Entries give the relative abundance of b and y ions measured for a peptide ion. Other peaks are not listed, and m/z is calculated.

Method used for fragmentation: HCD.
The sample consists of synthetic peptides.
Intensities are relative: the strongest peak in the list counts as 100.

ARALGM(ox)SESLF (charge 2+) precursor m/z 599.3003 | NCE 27
166.086 53 y1
228.146 3 b2
279.170 25 y2
308.665 4 b6++
352.181 6 b7++
366.202 3 y3
412.267 12 b4
416.703 13 b8++
460.219 32 b9++
469.288 3 b5
516.761 6 b10++
616.324 31 b6
703.356 13 b7
832.398 44 b8
919.430 100 b9
1032.514 70 b10

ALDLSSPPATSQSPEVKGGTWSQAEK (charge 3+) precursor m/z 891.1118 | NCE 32
147.113 18 y1
276.155 11 y2
300.155 17 b3
347.193 24 y3
475.251 11 y4
546.278 5 y10++
562.283 21 y5
595.812 5 y11++
660.333 8 y12++
684.356 14 b7
708.859 28 y13++
748.362 9 y6
752.376 16 y14++
781.409 7 b8
816.405 11 y15++
849.410 6 y7
852.446 9 b9
859.921 46 y16++
906.432 11 y8
910.445 16 y17++
945.963 6 y18++
953.494 6 b10
963.453 68 y9
994.490 100 y19++
1055.526 9 b21++
1091.548 33 y10
1190.616 16 y11
1255.616 8 b13
1416.712 46 y13
1503.744 25 y14
1718.834 8 y16

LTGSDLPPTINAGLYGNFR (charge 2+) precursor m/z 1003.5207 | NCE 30
175.119 2 y1
215.139 6 b2
272.160 1 b3
322.187 2 y2
359.193 1 b4
436.230 1 y3
474.219 15 b5
493.252 5 y4
506.254 1 y9++
587.304 6 b6
656.315 6 y5
661.846 7 y12++
684.356 1 b7
710.373 100 y13++
769.399 2 y6
826.421 8 y7
882.457 1 b9
897.458 8 y8
1011.501 17 y9
1124.585 5 y10
1225.632 5 y11
1322.685 21 y12
1419.738 62 y13
1532.822 2 y14

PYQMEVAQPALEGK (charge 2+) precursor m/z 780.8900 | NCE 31
147.113 5 y1
204.134 18 y2
261.123 41 b2
333.177 11 y3
389.182 72 b3
446.261 5 y4
520.222 5 b4
614.351 100 y6
649.265 19 b5
742.409 4 y7
748.333 14 b6
813.446 37 y8
912.515 28 y9
947.429 11 b8
1041.557 36 y10
1172.598 36 y11
1300.657 15 y12

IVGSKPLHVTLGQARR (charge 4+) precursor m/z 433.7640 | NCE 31
175.119 9 y1
213.160 5 b2
270.181 1 b3
294.172 1 y5++
346.537 3 y9+++
350.714 1 y6++
401.238 7 y7++
416.583 8 y11+++
450.772 10 y8++
459.281 7 y12+++
488.292 2 y13+++
507.299 21 y14+++
519.302 13 y9++
530.316 1 y4
540.322 12 y15+++
575.844 8 y10++
587.337 2 y5
624.370 100 y11++
688.418 3 y12++
701.414 1 b14++
731.934 2 y13++
760.444 5 y14++
801.469 2 y7
900.537 1 y8

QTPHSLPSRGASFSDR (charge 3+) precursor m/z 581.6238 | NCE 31
175.119 12 y1
230.114 6 b2
377.178 1 y3
491.739 1 y9++
524.246 1 y4
540.265 19 y10++
596.807 9 y11++
611.278 2 y5
640.323 47 y12++
708.853 17 y13++
739.337 2 y7
757.379 100 y14++
807.903 2 y15++

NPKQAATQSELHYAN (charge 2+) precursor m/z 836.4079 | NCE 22
340.198 11 b3
367.161 8 y3
468.257 11 b4
504.220 14 y4
610.331 6 b6
617.304 6 y5
653.331 32 b12++
711.378 8 b7
730.860 100 y13++
734.863 56 b13++
770.381 78 b14++
779.386 13 y14++
833.379 13 y7
961.437 6 y8
1062.485 18 y9
1133.522 9 y10
1168.596 9 b11
1204.559 9 y11
1305.655 9 b12
1332.618 12 y12

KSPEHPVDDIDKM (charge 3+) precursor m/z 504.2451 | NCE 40
150.058 77 y1
157.097 21 b3++
216.134 28 b2
278.153 100 y2
290.148 10 b5++
338.674 6 b6++
393.180 46 y3
442.230 15 b4
445.722 6 b8++
466.723 13 y8++
503.235 33 b9++
506.264 17 y4
535.253 15 y9++
579.289 84 b5
621.291 19 y5
648.300 12 y11++
736.318 33 y6
835.387 17 y7
932.439 55 y8
1005.464 12 b9
1069.498 6 y9

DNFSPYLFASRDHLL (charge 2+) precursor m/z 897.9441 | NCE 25
230.077 19 b2
377.146 39 b3
382.245 11 y3
464.178 45 b4
653.373 13 y5
666.359 100 y11++
709.875 48 y12++
740.405 19 y6
775.855 79 b13++
783.409 37 y13++
811.442 19 y7
832.397 53 b14++
840.431 56 y14++
958.510 60 y8
1055.483 13 b9
1331.711 90 y11

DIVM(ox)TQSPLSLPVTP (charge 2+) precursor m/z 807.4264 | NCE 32
116.071 60 y1
217.118 100 y2
229.118 21 b2
316.187 4 y3
328.187 20 b3
413.239 56 y4
475.222 22 b4
576.270 11 b5
704.328 11 b6
791.360 33 b7
823.492 4 y8
888.413 3 b8
910.524 2 y9
1001.497 9 b9
1088.529 7 b10
1201.613 9 b11

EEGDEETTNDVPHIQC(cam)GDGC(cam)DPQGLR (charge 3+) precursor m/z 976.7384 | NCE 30
175.119 5 y1
259.092 18 b2
345.224 4 y3
560.183 4 b5
570.336 100 y5
806.851 7 y14++
855.378 59 y15++
902.415 13 y8
904.912 16 y16++
1019.447 5 y18++
1069.971 6 y19++
1074.463 5 y10
1120.495 6 y20++
1234.494 4 y11
1362.552 17 y12
1709.748 6 y15

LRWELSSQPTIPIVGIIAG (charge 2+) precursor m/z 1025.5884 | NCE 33
147.076 4 y2
260.160 10 y3
373.245 1 y4
456.272 2 b3
529.334 2 y6
549.291 3 b9++
585.314 13 b4
599.814 10 b10++
656.356 7 b11++
698.398 11 b5
704.883 11 b12++
739.471 7 y8
761.425 2 b13++
785.430 8 b6
810.959 1 b14++
839.470 4 b15++
852.555 1 y9
872.462 10 b7
1000.521 59 b8
1050.656 1 y11
1097.574 2 b9
1198.621 26 b10
1311.706 100 b11
1521.842 9 b13
1620.911 6 b14
1677.932 19 b15
1791.016 3 b16

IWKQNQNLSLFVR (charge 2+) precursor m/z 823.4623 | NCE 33
175.119 24 y1
274.187 9 y2
300.171 35 b2
421.256 18 y3
428.266 4 b3
534.340 12 y4
556.324 18 b4
621.372 33 y5
670.367 4 b5
673.881 86 y11++
734.456 17 y6
766.920 27 y12++
798.426 2 b6
848.499 32 y7
912.469 2 b7
976.557 30 y8
1025.553 1 b8
1090.600 89 y9
1218.659 100 y10
1346.754 38 y11